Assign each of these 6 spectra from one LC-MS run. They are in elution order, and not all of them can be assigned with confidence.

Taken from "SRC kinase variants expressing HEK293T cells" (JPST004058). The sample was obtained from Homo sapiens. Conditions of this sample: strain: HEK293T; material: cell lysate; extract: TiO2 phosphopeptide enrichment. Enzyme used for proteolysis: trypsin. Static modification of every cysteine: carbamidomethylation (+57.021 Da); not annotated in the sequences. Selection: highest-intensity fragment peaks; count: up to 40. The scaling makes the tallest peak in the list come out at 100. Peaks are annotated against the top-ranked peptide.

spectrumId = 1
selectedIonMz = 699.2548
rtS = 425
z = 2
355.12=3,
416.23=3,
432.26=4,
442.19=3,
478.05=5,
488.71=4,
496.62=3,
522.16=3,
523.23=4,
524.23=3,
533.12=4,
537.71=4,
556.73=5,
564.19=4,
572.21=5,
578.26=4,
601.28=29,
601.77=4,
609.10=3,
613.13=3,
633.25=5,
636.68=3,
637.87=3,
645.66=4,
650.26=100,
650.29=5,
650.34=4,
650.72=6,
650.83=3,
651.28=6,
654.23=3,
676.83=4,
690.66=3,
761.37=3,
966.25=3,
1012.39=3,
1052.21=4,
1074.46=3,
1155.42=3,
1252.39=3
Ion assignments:
650.26	p-H3PO4++
572.21	y10-H3PO4++
432.26	y3
537.71	y9++
488.71	y9-H3PO4++
522.16	b5-H2O
966.25	b9
442.19	b5-H3PO4
Candidates:
1. GVS(ph)SESS(ph)GDREK: tentative, 45%
2. GVS(ph)S(ph)ESSGDREK: doubtful, 20%
3. GVS(ph)SES(ph)SGDREK: doubtful, 20%
These differ only in where the modification sits.
Observed mass: 1396.495 Da

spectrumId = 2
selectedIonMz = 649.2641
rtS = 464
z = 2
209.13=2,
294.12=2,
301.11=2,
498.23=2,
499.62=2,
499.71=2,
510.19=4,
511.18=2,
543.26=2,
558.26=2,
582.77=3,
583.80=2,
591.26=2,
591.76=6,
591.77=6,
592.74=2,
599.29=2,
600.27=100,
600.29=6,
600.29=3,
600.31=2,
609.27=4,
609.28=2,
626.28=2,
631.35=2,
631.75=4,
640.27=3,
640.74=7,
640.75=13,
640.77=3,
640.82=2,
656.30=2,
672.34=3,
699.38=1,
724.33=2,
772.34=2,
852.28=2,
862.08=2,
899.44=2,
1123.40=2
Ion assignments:
600.27	p-H3PO4++
640.75	p-NH3++
640.77	p-H2O++ iso1
640.27	p-H2O++
672.34	y5
852.28	b8
1123.40	b10
498.23	int PERD
543.26	y10-H3PO4++
301.11	b3
558.26	y4-NH3
899.44	y8-H3PO4
Candidates:
1. NGESAS(ph)PERDR: leaning, 80%
2. NGES(ph)ASPERDR: doubtful, 15%
These differ only in where the modification sits.
Observed mass: 1296.514 Da

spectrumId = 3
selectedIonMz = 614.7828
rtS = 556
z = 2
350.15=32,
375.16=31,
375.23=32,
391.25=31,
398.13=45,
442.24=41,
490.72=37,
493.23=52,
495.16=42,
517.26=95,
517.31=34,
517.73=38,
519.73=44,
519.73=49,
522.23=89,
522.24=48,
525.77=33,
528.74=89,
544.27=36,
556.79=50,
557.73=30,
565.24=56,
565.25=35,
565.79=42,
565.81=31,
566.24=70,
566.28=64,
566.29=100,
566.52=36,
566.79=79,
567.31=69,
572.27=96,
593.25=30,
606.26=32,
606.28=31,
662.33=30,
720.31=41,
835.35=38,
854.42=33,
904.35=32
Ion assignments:
572.27	b6-H3PO4
528.74	y9++
519.73	y9-H2O++
565.79	p-H3PO4++
854.42	y7
606.26	p-NH3++
375.23	y3
Candidates:
1. TASDKS(ph)PSTVR: leaning, 75%
2. TASDKSPS(ph)TVR: doubtful, 10%
These differ only in where the modification sits.
Observed mass: 1227.551 Da

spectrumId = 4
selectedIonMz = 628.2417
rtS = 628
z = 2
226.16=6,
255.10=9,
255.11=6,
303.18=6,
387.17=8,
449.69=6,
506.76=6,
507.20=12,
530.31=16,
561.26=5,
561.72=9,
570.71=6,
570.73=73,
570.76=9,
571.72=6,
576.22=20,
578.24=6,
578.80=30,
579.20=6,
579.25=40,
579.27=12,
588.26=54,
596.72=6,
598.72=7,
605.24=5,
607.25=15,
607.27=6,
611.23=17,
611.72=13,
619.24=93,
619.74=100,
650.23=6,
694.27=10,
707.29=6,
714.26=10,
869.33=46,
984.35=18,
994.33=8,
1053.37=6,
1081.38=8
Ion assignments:
619.74	p-NH3++
619.24	p-H2O++
570.73	y9++
869.33	y7
579.25	p-H3PO4++
984.35	y8
607.25	b5
694.27	b6
561.72	y9-H2O++
994.33	b8
1081.38	b9
1053.37	a9
Candidates:
1. DRDGYSY(ph)GSR: confident, 98%
Observed mass: 1254.469 Da; Residues the ladder does not order: G4-Y5, Y7-G8

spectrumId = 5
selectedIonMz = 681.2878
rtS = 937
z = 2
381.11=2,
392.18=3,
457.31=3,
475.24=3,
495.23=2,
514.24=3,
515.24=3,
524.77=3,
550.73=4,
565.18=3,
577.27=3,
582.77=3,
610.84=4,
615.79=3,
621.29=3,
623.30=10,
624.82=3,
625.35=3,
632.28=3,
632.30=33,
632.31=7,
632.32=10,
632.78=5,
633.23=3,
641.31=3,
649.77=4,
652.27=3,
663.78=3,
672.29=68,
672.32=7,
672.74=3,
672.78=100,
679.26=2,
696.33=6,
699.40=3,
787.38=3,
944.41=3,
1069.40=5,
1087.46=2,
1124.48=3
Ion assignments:
672.78	p-NH3++
672.29	p-H2O++
632.30	p-H3PO4++
696.33	y6
1069.40	b9-NH3
Candidates:
1. QRT(ph)AEAFSDEK: tentative, 40%
2. QRTAEAFS(ph)DEK: doubtful, 15%
These differ only in where the modification sits.
Observed mass: 1360.561 Da

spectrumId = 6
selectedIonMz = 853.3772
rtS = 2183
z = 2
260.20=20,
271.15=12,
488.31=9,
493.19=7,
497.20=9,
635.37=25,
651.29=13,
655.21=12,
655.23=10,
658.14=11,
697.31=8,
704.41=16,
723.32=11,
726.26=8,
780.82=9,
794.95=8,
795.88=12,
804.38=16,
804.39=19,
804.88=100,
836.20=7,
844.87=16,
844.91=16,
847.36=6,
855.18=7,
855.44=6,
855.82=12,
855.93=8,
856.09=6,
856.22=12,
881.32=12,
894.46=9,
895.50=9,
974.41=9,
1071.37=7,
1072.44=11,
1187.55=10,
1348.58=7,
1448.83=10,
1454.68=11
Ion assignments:
635.37	y5
260.20	y2
804.39	p-H3PO4++
844.87	p-NH3++
881.32	b8-H2O
271.15	b2
894.46	y8
488.31	y4
1348.58	b13-H3PO4
1071.37	b10
Candidates:
1. RNS(ph)SEASSGDFLDLK: leaning, 80%
2. RNSS(ph)EASSGDFLDLK: doubtful, 5%
3. RNSSEAS(ph)SGDFLDLK: doubtful, 5%
These differ only in where the modification sits.
Observed mass: 1704.740 Da